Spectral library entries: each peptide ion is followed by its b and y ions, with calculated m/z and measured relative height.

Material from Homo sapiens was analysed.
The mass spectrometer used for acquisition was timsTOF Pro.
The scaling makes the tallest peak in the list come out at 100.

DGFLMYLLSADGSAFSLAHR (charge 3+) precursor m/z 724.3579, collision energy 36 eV
312.178 55 y2+
320.124 44 b3+
383.215 66 y3+
433.208 82 b4+
496.299 13 y4+
564.249 23 b5+
583.331 51 y5+
666.339 76 y13++
727.312 57 b6+
730.399 43 y6+
801.437 60 y7+
804.412 100 y15++
840.396 46 b7+
888.469 27 y8+
945.490 60 y9+
1060.517 52 y10+
1131.554 29 y11+
1218.586 46 y12+
1331.670 30 y13+

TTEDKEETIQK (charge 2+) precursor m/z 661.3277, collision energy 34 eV
575.267 100 b5+
704.310 60 b6+
833.352 47 b7+
934.400 82 b8+
990.510 77 y8+
1119.553 13 y9+
1175.543 57 b10+

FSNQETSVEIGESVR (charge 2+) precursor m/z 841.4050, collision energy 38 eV
349.151 17 b3+
361.219 14 y3+
477.209 26 b4+
490.262 11 y4+
547.283 69 y5+
606.252 30 b5+
660.367 46 y6+
707.299 25 b6+
789.410 100 y7+
794.332 7 b7+
888.479 26 y8+
893.400 24 b8+
975.511 59 y9+
1022.443 7 b9+
1076.558 62 y10+
1135.527 12 b10+
1192.548 14 b11+
1205.601 31 y11+
1333.659 19 y12+
1447.702 8 y13+

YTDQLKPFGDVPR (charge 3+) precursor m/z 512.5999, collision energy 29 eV
371.240 31 y3+
394.208 39 y7++
486.267 24 y4+
543.289 30 y5+
578.827 47 y10++
636.341 25 y11++
686.865 32 y12++
690.357 29 y6+
787.410 100 y7+
915.505 23 y8+
1028.589 19 y9+

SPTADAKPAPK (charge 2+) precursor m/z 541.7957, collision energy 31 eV
412.255 96 y4+
543.241 79 b6+
611.388 65 y6+
671.336 100 b7+
726.414 50 y7+
898.499 23 y9+